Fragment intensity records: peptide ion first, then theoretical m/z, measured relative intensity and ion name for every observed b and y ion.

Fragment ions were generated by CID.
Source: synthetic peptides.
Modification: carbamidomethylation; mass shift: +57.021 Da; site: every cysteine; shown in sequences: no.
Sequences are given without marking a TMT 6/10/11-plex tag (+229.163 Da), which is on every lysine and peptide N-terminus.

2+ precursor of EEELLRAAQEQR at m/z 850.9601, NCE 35
303.178 42 y2
359.213 10 b1
432.220 2 y3
486.273 1 y8++
488.255 22 b2
500.287 1 b6++
542.815 14 y9++
560.279 3 y4
571.324 2 b8++
607.336 30 y10++
617.298 29 b3
631.316 10 y5
635.354 5 b9++
671.857 100 y11++
699.875 19 b10++
702.353 34 y6
730.382 15 b4
763.904 52 b11++
858.454 1 y7
971.538 4 y8
999.567 15 b6
1070.604 4 b7
1084.622 16 y9
1141.641 7 b8
1213.665 11 y10
1269.700 12 b9
1342.707 4 y11
1398.743 94 b10
1526.801 31 b11

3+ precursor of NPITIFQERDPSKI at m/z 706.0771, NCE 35
344.213 12 b1
441.266 1 b2
472.790 7 y6++
489.360 2 y2
554.350 4 b3
576.392 3 y3
601.341 1 y8++
655.398 7 b4
664.880 5 b9++
673.445 100 y4
674.875 39 y9++
722.393 50 b10++
731.417 3 y10++
768.482 7 b5
770.920 3 b11++
781.941 6 y11++
788.472 6 y5
814.436 1 b12++
887.009 51 y13++
915.550 5 b6
944.573 13 y6
1043.609 2 b7
1172.651 3 b8
1443.779 2 b10

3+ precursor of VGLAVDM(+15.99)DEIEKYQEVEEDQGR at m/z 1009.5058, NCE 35
360.199 38 y3
475.226 8 y4
669.450 8 b5
784.477 46 b6
805.405 31 y11++
832.380 23 y7
869.926 15 y12++
887.987 15 b12++
926.468 23 y13++
969.518 23 b13++
990.989 100 y14++
1033.548 15 b14++
1046.539 15 b8
1098.069 15 b15++
1122.020 46 y16++
1147.603 15 b16++
1179.534 15 y17++
1212.124 15 b17++
1252.544 8 y10
1264.587 8 y19++
1276.646 23 b18++
1288.666 8 b10
1334.159 46 b19++
1349.639 23 y21++
1398.188 15 b20++
1426.699 8 b21++

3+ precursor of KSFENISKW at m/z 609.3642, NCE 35
205.097 4 y1
294.218 5 b1++
325.197 1 y3++
337.734 11 b2++
381.739 4 y4++
411.268 13 b3++
438.761 4 y5++
475.789 60 b4++
503.282 2 y6++
532.811 100 b5++
562.355 22 y2
576.816 26 y7++
587.428 42 b1
589.353 54 b6++
620.332 1 y8++
632.869 14 b7++
649.387 61 y3
674.460 4 b2
762.471 14 y4
811.498 6 b8++
821.529 5 b3
876.514 25 y5
950.571 4 b4
1005.557 8 y6
1064.614 6 b5
1152.625 2 y7
1177.698 2 b6
1239.657 4 y8
1264.730 1 b7